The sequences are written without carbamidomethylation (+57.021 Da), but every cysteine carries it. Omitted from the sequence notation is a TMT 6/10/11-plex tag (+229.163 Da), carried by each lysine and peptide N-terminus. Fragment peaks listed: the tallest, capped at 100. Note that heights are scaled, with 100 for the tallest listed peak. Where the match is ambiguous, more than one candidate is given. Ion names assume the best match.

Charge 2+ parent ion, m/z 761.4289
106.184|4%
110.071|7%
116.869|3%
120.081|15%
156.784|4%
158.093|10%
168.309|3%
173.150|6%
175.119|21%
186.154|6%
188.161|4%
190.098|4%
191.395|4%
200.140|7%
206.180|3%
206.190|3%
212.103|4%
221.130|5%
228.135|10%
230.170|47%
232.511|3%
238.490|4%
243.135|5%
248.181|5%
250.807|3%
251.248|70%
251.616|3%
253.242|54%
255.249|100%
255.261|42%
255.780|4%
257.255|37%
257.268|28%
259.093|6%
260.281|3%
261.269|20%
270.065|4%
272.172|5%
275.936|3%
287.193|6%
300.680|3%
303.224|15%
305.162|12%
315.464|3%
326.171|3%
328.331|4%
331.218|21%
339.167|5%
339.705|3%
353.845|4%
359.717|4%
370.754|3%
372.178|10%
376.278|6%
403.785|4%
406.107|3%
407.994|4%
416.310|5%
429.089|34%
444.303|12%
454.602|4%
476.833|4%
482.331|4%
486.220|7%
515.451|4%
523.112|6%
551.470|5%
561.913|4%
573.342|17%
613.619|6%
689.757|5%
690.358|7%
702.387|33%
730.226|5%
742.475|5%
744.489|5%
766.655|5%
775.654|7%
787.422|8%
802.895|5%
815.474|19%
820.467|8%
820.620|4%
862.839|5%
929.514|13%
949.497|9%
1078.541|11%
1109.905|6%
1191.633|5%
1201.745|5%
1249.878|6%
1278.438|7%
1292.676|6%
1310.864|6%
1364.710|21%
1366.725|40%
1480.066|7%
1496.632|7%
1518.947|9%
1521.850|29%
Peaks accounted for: 120.081 is imm(F), 158.093 is y1-NH3, 175.119 is y1, 230.170 is intact tag, 303.224 is a1, 305.162 is y2-NH3, 331.218 is b1, 372.178 is internal-LEE, 416.310 is a2, 444.303 is b2, 486.220 is internal-EELN, 573.342 is b3, 690.358 is y6-NH3, 702.387 is b4, 815.474 is b5, 820.467 is y7, 929.514 is b6, 949.497 is y8, 1078.541 is y9, 1191.633 is y10, 1521.850 is p
Interpretation: TLEELNIGTFR (high)
Elemental formula: C65[13C]4H113N16[15N]O21
Calculated mass: 1520.8401 Da
Mass error: +2.0 ppm
Backbone bonds with an ion: 7 of 10
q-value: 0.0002
Source protein: 5'-AMP-activated protein kinase subunit gamma-1 (A0A3Q2DLH6)
Residues: 190-200
Precursor neutral mass: 1520.843 Da

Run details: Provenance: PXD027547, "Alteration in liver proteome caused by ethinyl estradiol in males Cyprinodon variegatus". The sample is from Cyprinodon variegatus. The proteins had been digested by trypsin. For these measurements the instrument was LTQ Orbitrap Elite.